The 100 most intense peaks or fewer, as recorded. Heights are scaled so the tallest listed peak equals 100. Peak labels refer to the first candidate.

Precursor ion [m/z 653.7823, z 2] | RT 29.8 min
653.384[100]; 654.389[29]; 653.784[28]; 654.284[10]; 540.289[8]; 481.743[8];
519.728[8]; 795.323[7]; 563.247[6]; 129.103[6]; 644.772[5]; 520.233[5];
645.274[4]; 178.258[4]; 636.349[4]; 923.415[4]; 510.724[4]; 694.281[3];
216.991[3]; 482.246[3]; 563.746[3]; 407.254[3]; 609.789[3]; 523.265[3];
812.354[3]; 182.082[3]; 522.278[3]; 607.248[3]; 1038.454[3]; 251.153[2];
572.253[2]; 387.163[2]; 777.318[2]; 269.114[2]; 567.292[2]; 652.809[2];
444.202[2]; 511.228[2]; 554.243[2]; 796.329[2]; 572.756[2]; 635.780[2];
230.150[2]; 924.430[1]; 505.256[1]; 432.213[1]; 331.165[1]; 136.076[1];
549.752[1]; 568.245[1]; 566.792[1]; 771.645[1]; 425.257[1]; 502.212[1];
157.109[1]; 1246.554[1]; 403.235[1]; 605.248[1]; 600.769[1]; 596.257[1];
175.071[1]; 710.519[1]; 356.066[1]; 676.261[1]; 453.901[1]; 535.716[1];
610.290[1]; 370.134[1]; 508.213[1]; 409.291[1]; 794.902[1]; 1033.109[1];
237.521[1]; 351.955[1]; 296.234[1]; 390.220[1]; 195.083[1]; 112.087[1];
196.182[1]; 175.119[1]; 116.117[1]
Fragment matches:
| m/z | ion |
|---|---|
| 182.082 | y1 +Y |
| 269.114 | y2 +S |
| 387.163 | b3 +RDD |
| 607.248 | b5 +GY |
| 694.281 | b6 +S |
| 795.323 | b7 +T |
| 923.415 | b8 +K |
| 1038.454 | b9 +D |
| 519.728 | b9++ |
| 563.247 | b10++ +S |
| 596.257 | y5-NH3 |
| 370.134 | b3-NH3 |
| 777.318 | b7-H2O |
| 510.724 | b9-H2O++ |
| 554.243 | b10-H2O++ |
| 644.772 | parent-H2O++ |
| 653.784 | parent++ |
| 432.213 | int(STKD) |
| 112.087 | Imm-R-NH3 |
| 136.076 | Imm-Y |
| 511.228 | b9-H2O++ isotope |
| 520.233 | b9++ isotope |
| 563.746 | b10++ isotope |
| 645.274 | parent-H2O++ isotope |
| 654.284 | parent++ isotope |
| 796.329 | b7 isotope |
Proposed sequence: RDDGYSTKDSY
Confidence in the match: almost certain
Modifications: none | Monoisotopic mass: 1305.5473 Da | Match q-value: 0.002 | Observed mass: 1305.550 Da | Stretches of unproven order: R1-D3, G4-Y5

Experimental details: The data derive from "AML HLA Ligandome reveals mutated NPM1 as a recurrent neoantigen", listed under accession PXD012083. organism=Homo sapiens. Experimental condition: clinical group: acute myeloid leukemia; extract: HLA-bound peptides (immunoprecipitation). The peptides went into the measurement without being digested by a protease. Precursor fragmentation: HCD.